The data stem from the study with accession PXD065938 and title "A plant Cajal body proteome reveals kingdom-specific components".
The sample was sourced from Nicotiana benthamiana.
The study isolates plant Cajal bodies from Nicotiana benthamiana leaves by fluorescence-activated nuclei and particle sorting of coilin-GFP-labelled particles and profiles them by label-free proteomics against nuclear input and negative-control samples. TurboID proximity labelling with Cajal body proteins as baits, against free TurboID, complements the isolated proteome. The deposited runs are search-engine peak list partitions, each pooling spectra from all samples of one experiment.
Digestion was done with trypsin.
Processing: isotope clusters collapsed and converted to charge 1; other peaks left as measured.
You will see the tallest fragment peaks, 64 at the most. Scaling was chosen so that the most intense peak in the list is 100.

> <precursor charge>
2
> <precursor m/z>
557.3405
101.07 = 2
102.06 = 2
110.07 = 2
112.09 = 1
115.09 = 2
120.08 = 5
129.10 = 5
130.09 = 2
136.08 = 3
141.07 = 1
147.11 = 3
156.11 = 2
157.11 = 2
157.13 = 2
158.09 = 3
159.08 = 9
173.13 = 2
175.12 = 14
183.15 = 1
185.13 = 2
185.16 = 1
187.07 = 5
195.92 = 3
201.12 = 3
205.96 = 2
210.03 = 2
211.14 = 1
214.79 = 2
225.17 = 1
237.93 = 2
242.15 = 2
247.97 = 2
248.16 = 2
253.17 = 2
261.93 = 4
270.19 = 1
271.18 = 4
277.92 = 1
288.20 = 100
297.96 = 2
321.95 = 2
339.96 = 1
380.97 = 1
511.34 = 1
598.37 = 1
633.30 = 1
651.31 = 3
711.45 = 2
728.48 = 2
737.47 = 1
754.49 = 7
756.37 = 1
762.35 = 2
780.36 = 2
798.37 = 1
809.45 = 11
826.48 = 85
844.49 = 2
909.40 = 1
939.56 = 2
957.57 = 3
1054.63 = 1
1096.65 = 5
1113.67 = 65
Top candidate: RLLQSLDIR
How sure: 0.99
Molecular formula: C48H88N16O14; Explained intensity: 75%; Bonds covered: 7 of 8; Neutral mass: 1112.666 Da
Fragment assignments: 288.20 y2 | 826.48 b7 | 1113.67 p | 175.12 y1 | 809.45 b7-17 | 271.18 y2-17 | 957.57 y8 | 158.09 y1-17 | 201.12 internal SL | 157.11 y1-18 | 844.49 y7 | 173.13 internal SL-28 | 101.07 immonium Q | 253.17 b2-17 | 711.45 b6 | 939.56 b8 | 242.15 internal LQ | 112.09 immonium R-17 | 270.19 b2 | 598.37 b5 | 511.34 b4